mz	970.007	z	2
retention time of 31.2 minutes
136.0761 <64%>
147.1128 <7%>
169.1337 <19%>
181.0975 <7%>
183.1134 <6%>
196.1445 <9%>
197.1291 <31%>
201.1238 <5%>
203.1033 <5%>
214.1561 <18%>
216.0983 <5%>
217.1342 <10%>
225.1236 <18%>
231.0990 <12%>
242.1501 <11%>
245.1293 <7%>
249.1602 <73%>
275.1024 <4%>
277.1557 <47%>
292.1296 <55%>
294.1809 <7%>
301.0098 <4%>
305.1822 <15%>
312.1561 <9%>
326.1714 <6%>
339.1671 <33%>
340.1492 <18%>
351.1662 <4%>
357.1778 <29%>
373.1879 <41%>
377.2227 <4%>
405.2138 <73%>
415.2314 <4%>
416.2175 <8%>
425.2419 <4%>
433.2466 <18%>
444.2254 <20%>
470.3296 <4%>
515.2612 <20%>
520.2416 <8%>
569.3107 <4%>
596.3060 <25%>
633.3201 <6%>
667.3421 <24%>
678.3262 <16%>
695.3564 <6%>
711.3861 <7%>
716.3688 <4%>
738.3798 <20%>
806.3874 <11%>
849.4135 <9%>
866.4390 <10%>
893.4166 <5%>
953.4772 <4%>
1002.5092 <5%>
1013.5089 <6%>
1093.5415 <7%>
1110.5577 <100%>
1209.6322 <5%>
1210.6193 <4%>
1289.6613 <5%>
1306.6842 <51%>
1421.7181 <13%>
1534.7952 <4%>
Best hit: LYQIDPVPFQAAYQSAK
How sure: 99%
Lower-ranked matches: -
Molecular formula: C91H135N21O26 | Explained intensity: 85% | Bond coverage: 14 of 16 | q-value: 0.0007 | Organism: Nitrospira moscoviensis | Residues the ladder does not order: L1-Y2, S15-A16
Labelled peaks:
136.0761 <64%> = imm. Y
147.1128 <7%> = y1+
169.1337 <19%> = int. PV-CO
181.0975 <7%> = n/a
183.1134 <6%> = n/a
196.1445 <9%> = n/a
197.1291 <31%> = int. PV
201.1238 <5%> = y2-NH3+
203.1033 <5%> = n/a
214.1561 <18%> = int. QI-CO
216.0983 <5%> = int. QS
217.1342 <10%> = int. PF-CO
225.1236 <18%> = n/a
231.0990 <12%> = n/a
242.1501 <11%> = int. QI
245.1293 <7%> = int. PF
249.1602 <73%> = a2+
275.1024 <4%> = n/a
277.1557 <47%> = b2+
292.1296 <55%> = int. YQ
294.1809 <7%> = int. PVP
301.0098 <4%> = n/a
305.1822 <15%> = y3+
312.1561 <9%> = int. DPV
326.1714 <6%> = int. IDP
339.1671 <33%> = n/a
340.1492 <18%> = n/a
351.1662 <4%> = n/a
357.1778 <29%> = int. QID
373.1879 <41%> = int. PFQ
377.2227 <4%> = a3+
405.2138 <73%> = b3+
415.2314 <4%> = y4-H2O+
416.2175 <8%> = y4-NH3+
425.2419 <4%> = int. IDPV
433.2466 <18%> = y4+
444.2254 <20%> = int. PFQA
470.3296 <4%> = n/a
515.2612 <20%> = int. PFQAA
520.2416 <8%> = int. YQID
569.3107 <4%> = int. PVPFQ
596.3060 <25%> = y5+
633.3201 <6%> = b5+
667.3421 <24%> = y6+
678.3262 <16%> = int. PFQAAY
695.3564 <6%> = n/a
711.3861 <7%> = n/a
716.3688 <4%> = n/a
738.3798 <20%> = y7+
806.3874 <11%> = n/a
849.4135 <9%> = y8-NH3+
866.4390 <10%> = y8+
893.4166 <5%> = n/a
953.4772 <4%> = n/a
1002.5092 <5%> = n/a
1013.5089 <6%> = y9+
1093.5415 <7%> = y10-NH3+
1110.5577 <100%> = y10+
1209.6322 <5%> = y11+
1210.6193 <4%> = n/a
1289.6613 <5%> = y12-NH3+
1306.6842 <51%> = y12+
1421.7181 <13%> = y13+
1534.7952 <4%> = y14+

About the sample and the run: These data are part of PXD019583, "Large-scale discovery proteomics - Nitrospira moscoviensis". Species: Nitrospira moscoviensis. The protein sample was treated with trypsin for digestion. Acquisition was done on Q Exactive.